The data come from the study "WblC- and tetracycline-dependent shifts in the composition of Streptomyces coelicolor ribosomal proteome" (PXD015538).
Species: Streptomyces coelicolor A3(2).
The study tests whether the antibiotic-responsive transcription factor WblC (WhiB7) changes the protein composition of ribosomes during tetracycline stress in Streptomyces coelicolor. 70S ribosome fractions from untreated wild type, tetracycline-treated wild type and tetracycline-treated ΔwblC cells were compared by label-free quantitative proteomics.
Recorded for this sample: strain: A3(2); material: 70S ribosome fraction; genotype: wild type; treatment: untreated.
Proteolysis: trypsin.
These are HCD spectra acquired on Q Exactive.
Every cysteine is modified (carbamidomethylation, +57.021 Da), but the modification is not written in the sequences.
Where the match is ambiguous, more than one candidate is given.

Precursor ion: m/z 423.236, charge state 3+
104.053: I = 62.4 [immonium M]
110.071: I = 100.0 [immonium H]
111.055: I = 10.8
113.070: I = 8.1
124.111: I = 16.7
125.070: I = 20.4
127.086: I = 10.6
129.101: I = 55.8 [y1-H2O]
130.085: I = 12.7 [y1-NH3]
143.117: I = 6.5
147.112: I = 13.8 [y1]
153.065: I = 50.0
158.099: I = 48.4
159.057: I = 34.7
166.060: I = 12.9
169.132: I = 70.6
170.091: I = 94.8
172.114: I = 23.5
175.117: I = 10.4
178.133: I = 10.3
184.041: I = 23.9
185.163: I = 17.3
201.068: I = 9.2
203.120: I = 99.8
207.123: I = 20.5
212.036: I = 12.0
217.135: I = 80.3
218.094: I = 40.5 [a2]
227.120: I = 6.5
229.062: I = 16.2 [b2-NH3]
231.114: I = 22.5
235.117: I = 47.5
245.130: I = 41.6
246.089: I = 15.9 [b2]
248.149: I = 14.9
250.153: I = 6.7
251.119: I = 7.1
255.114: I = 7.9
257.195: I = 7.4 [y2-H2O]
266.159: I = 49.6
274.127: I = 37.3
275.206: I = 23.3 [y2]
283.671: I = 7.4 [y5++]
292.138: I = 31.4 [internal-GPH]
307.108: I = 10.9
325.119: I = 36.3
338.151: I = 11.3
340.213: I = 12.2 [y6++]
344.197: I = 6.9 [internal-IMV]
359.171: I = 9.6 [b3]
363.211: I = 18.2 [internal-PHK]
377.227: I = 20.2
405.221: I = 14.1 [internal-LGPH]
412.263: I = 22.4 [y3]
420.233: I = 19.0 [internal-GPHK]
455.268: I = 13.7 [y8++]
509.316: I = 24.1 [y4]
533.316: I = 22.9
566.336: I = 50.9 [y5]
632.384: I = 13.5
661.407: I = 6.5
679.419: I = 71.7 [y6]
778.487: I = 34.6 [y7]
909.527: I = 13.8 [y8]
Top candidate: NMIMVLGPHKK
Estimated probability: 99%
Monoisotopic mass: 1266.6941 Da | Explained intensity: 40% | Cleavages seen: 9 of 10 | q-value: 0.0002 | From protein: Translation initiation factor IF-3 (infC, O88060)